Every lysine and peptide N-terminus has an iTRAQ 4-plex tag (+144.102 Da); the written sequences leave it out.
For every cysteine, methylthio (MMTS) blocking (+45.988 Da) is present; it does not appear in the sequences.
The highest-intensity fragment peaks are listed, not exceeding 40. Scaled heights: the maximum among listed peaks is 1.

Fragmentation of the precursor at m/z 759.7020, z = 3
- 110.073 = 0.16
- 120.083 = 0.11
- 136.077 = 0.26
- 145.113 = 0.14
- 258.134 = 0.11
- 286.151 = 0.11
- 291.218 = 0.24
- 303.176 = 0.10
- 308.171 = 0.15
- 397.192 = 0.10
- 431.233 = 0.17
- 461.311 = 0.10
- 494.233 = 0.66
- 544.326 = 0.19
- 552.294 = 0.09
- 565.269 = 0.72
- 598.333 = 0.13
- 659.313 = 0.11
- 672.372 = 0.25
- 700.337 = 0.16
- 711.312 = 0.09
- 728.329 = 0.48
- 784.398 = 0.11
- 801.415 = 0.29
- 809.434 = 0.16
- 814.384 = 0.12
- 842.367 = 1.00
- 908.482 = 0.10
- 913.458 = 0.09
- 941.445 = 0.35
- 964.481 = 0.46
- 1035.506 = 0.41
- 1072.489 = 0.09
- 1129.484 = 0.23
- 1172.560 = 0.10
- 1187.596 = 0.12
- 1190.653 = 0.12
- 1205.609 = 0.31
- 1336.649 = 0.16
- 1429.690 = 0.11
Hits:
  YADAYNVMGLAYEQLQQR: very high
Molecular formula: C98[13C]3H153N26[15N]O31S
Theoretical neutral mass: 2276.1018 Da
Precursor error: -7.7 ppm
Explained intensity: 77%
Cleavages seen: 15 of 17
Protein match: Type IV pilus biogenesis/stability protein PilW (DN052_16110, A0A2W1JZN7)
Residues: 95-112
Taxon: Acidithiobacillus ferrooxidans
Observed mass: 2276.084 Da
Fragment assignments: 842.37 b(6); 565.27 b(4); 494.23 b(3); 728.33 b(5); 964.48 y(7); 1035.51 y(8); 941.45 b(7); 1205.61 y(10); 801.42 y(6); 136.08 imm. Y; 672.37 y(5); 1129.48 b(9); 544.33 y(4); 431.23 y(3); 700.34 a(5); 1336.65 y(11); 308.17 b(1); 1187.60 y(10)-H2O; 814.38 a(6); 286.15 y(2)-NH3; 784.40 y(6)-NH3; 303.18 y(2); 1072.49 b(8)

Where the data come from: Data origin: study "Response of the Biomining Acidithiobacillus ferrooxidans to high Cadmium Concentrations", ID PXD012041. Sample species: Acidithiobacillus ferrooxidans ATCC 53993. Experimental condition: strain: ATCC 53993; material: cells; itraq mix: control (114), adapted to 100 mM CdSO4 (115), 60 min shock in 75 mM CdSO4 (116). The protease used was trypsin. For these measurements the instrument was TripleTOF 5600.